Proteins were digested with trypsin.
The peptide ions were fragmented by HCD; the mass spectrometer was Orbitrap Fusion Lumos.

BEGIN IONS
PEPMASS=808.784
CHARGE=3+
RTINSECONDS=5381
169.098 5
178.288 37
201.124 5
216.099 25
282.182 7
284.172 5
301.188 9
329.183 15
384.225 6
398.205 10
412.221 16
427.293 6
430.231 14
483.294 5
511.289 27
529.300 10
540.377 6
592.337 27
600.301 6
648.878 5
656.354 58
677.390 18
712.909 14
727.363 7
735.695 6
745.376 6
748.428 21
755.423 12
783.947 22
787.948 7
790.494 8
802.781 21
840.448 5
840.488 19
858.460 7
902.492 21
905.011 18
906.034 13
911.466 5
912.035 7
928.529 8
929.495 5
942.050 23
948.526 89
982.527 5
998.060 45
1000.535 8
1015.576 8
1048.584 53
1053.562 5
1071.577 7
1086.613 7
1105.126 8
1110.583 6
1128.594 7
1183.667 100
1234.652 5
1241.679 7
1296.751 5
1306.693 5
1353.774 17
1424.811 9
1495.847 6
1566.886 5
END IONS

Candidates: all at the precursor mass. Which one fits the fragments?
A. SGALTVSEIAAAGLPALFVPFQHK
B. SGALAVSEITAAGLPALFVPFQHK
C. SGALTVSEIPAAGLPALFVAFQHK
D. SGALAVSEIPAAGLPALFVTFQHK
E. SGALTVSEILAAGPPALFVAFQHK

A. Counting the matched b and y ions gives 35 for A, 25 for B, 15 for C, 5 for D and 16 for E.

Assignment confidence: secure
Peaks accounted for: y10 at 1183.667, y18++ at 948.526, y5 at 656.354, y20++ at 1048.584, y19++ at 998.060, y10++ at 592.337, b6-H2O at 511.289, b3 at 216.099, y15++ at 783.947, precursor-H2O+++ at 802.781, y14++ at 748.428, y7 at 902.492, y16++ at 840.488, y17++ at 905.011, y12++ at 677.390, y12 at 1353.774, b5-H2O at 412.221, b4 at 329.183, b5 at 430.231, y13++ at 712.909, y6 at 755.423, b6 at 529.300, y13 at 1424.811, a4 at 301.188, y21++ at 1105.126, y8 at 1015.576, b11 at 1000.535, b14 at 1241.679, y9 at 1086.613, internal-LPA at 282.182, b12 at 1071.577, b8-H2O at 727.363, b13 at 1128.594, b9 at 858.460, b13-H2O at 1110.583, y14 at 1495.847, b8 at 745.376, internal-TV at 201.124, internal-PA at 169.098, b10 at 929.495, y15 at 1566.886, y11++ at 648.878, y11 at 1296.751, y2 at 284.172, b9-H2O at 840.448, b11-H2O at 982.527, b12-H2O at 1053.562